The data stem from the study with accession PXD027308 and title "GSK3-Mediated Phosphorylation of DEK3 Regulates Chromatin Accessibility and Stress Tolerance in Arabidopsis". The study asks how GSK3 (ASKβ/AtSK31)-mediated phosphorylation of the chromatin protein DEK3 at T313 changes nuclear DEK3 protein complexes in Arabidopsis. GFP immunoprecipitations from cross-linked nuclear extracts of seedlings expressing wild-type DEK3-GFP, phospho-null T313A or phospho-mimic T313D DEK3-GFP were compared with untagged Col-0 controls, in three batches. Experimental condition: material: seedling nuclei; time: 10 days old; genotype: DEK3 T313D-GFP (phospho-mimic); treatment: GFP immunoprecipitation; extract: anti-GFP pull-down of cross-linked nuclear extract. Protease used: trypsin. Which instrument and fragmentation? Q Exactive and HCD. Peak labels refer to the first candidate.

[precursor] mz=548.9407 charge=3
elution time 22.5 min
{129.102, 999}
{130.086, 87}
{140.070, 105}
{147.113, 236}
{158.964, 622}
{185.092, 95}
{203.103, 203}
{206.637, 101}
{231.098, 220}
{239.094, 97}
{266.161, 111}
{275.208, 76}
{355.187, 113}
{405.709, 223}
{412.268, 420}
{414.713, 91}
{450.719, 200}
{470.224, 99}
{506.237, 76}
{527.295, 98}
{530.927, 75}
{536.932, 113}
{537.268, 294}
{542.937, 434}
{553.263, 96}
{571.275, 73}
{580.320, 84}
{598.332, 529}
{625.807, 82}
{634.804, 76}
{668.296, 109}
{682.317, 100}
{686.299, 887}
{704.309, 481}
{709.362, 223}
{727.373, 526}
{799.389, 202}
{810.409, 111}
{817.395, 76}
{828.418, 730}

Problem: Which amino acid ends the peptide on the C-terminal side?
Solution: Residue: lysine (K).

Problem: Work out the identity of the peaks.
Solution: {"y1 +K": 147.113, "y2 +K": 275.208, "y3 +H": 412.268, "y3++": 206.637, "y4 +D": 527.295, "y5 +A": 598.332, "y6 +E": 727.373, "y7 +T": 828.418, "y7++": 414.713, "b2 +ET": 231.098, "b6": 704.309, "b7 +I": 817.395, "y1-H2O": 129.102, "y1-NH3": 130.086, "y5-H2O": 580.320, "y6-H2O": 709.362, "y6-H2O++": 355.187, "y7-H2O": 810.409, "y7-H2O++": 405.709, "y11-H2O++": 634.804, "b4-H2O": 470.224, "b5-H2O": 571.275, "b6-H2O": 686.299, "b7-H2O": 799.389, "b8-H2O++": 450.719, "a2": 203.103, "prec-H2O+++": 542.937, "internal HK": 266.161}

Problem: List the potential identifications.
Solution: ETKETDITEADHKK (secure, 99%)